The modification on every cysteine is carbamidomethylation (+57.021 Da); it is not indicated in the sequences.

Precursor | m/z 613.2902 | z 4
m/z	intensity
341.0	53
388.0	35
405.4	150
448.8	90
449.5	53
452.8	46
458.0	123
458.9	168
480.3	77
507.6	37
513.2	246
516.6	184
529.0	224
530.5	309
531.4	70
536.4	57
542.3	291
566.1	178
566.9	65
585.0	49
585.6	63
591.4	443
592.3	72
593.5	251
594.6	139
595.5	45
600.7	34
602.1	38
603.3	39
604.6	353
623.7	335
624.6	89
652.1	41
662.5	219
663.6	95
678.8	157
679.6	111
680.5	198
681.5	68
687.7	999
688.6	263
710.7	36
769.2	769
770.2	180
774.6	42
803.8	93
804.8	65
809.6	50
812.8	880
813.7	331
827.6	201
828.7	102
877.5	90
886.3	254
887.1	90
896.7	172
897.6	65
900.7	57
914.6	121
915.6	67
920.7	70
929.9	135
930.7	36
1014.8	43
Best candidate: HNVEISFSYQDVDAAYEHAVR
How sure: 99%
Elemental formula: C108H156N30O36
Taxon: Selaginella moellendorffii
Observed mass: 2449.132 Da
Fragment ions: y6 = 774.6, y6^2 = 388.0, y9^2 +DAA = 516.6, y10^2 +V = 566.1, y11^2 +D = 623.7, y12^2 +Q = 687.7, y13^2 +Y = 769.2, y13^3 = 513.2, y14^2 +S = 812.8, y14^3 = 542.3, y15^2 +F = 886.3, y15^3 = 591.4, y16^2 +S = 929.9, b4 = 480.3, b5 +I = 593.5, b6 +S = 680.5, b6^2 = 341.0, b7 +F = 827.6, b8 +S = 914.6, b8^2 = 458.0, b12^2 = 710.7, b6-H2O = 662.5, b7-H2O = 809.6, y12^3 or y8^2 = 458.9, b14^2 or y14-H2O^2 = 803.8, b6-H2O iso1 = 663.6, b6 iso1 = 681.5, b7 iso1 = 828.7, b8 iso1 = 915.6

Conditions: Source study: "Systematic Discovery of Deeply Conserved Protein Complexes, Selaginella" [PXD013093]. The sample comes from Selaginella moellendorffii. Conditions of this sample: run type: fraction series; material: green tissue; extract: native protein extract, size exclusion chromatography; fraction: SEC fraction 30. Enzymatic digestion was performed using trypsin. Spectrometer: Orbitrap Fusion Lumos. MS2 resolution: low (0.5 m/z tolerance).